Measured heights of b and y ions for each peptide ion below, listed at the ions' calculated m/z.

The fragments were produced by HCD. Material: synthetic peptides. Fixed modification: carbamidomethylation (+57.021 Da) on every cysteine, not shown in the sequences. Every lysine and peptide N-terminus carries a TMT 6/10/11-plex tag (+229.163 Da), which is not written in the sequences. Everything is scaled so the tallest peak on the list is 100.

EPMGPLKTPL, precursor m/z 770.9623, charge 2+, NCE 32
229.1547 9 y2
330.2024 4 y3
359.2128 100 b1
456.2656 4 b2
543.3331 26 y8^2
587.3060 10 b3
591.8596 30 y9^2
606.3647 39 b7^2
644.3275 11 b4
656.8886 85 b8^2
687.4603 7 y4
705.4150 3 b9^2
897.5970 11 y6
1085.6591 3 y8
1182.7118 53 y9
1312.7699 5 b8

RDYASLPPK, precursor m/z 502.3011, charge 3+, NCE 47
193.6393 4 b1^2
237.1679 10 y2^2
251.1528 27 b2^2
285.6943 5 y3^2
332.6844 9 b3^2
368.2030 8 b4^2
376.2757 60 y1
386.2713 8 b1
411.7190 14 b5^2
468.2610 2 b6^2
473.3285 100 y2
501.2982 7 b2
570.3813 16 y3
664.3616 4 b3
735.3987 6 b4
822.4307 13 b5
935.5148 2 b6

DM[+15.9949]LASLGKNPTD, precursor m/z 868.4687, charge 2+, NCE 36
235.0925 7 y2
332.1452 28 y3
345.1971 100 b1
446.1881 9 y4
492.2325 20 b2
605.3166 15 b3
645.8782 22 b8^2
676.3537 20 b4
702.8997 35 b9^2
751.4261 4 b10^2
763.3857 13 b5
801.9499 48 b11^2
803.4460 13 y5
860.4675 72 y6
876.4698 4 b6
973.5516 22 y7
1060.5836 35 y8
1131.6207 26 y9
1244.7048 11 y10